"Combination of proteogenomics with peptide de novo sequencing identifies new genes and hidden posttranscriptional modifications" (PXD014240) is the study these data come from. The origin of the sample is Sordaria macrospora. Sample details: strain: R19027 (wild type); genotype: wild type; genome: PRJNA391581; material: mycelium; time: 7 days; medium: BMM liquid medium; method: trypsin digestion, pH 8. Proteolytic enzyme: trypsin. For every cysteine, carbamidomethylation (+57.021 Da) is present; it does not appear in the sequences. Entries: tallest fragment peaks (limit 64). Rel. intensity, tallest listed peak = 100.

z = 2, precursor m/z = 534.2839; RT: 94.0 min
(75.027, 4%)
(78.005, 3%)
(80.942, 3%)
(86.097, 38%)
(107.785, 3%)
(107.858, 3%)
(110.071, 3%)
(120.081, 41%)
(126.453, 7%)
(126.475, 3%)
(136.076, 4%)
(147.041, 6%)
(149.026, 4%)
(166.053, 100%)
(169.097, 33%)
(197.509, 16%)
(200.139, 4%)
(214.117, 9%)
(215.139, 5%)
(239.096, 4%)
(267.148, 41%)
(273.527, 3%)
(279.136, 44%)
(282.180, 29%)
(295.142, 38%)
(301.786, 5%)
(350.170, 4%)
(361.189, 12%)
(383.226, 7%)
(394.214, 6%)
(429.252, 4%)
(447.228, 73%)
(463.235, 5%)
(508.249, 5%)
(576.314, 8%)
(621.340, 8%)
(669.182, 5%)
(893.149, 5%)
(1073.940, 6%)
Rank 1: FFVNIPAIM[Oxidation] (prob. 0.99)
Elemental formula: C52H78N10O12S
Calculated monoisotopic mass: 1066.5521 Da
Mass error: +1.0 ppm
Bond coverage: 7 of 8
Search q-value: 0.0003
Observed mass: 1066.553 Da
Termini: one end was not made by the enzyme
Stretches of unproven order: none
Fragment matches:
- 166.05: y(1)
- 279.14: y(2)
- 350.17: y(3)
- 447.23: y(4)
- 295.14: b(2)
- 394.21: b(3)
- 508.25: b(4)
- 621.34: b(5)
- 215.14: y(2)-CH4SO
- 383.23: y(4)-CH4SO
- 267.15: a(2)
- 169.10: internal-PA
- 214.12: internal-VN
- 282.18: internal-IPA
- 361.19: internal-FVN
- 86.10: imm. L/I
- 120.08: imm. F